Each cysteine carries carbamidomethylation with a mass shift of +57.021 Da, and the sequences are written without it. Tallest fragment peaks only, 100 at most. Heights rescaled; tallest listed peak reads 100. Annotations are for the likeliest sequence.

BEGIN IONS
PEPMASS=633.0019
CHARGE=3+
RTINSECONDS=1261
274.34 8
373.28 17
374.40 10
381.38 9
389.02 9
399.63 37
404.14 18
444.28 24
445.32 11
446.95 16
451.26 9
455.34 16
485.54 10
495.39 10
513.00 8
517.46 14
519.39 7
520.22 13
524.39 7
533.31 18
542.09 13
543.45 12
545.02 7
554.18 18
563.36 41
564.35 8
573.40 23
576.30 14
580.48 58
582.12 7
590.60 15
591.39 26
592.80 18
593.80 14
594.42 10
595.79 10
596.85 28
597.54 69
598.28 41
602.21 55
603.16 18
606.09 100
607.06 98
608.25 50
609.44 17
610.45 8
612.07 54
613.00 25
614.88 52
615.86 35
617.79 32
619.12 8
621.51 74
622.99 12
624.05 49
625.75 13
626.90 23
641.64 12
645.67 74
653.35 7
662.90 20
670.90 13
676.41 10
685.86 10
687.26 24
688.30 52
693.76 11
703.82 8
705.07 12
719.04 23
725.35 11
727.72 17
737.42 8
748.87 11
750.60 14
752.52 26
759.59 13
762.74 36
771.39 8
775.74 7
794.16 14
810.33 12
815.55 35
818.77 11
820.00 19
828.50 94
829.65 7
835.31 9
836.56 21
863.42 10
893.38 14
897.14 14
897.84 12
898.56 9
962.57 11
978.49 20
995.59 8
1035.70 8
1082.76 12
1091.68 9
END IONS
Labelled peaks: y2 274.34, y3 373.28, y4 444.28, b9(2+) or b14(3+) 542.09, y5 573.40, y10(2+) or b10-18(2+) 596.85, b10(2+) 606.09, y11(2+) 645.67, b11(2+) 662.90, y6 or b6-18 687.26, b13(2+) 762.74, y13(2+) 771.39, y7 815.55, y14(2+) 828.50, y8 978.49, y9 1091.68
ID: IKDNHPTLYQNEAVVR - 99%
Mods: none
Chemical formula: C83H133N25O26
Explained intensity: 24%
Bonds covered: 11 of 15
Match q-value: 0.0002
Species: Eubacterium limosum
Observed mass: 1895.984 Da
Order taken from the database: I1-K2, N4-H5, P6-T7, V15-R16

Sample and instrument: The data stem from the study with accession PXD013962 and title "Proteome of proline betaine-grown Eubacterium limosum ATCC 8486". The sample material stems from Eubacterium limosum. The sample: strain: ATCC 8486; material: cells; medium: defined medium with 50 mM proline betaine; treatment: growth substrate proline betaine. The peptides come from proteins digested with trypsin. Data acquired on Orbitrap Fusion. Fragment tolerance: 0.5 m/z.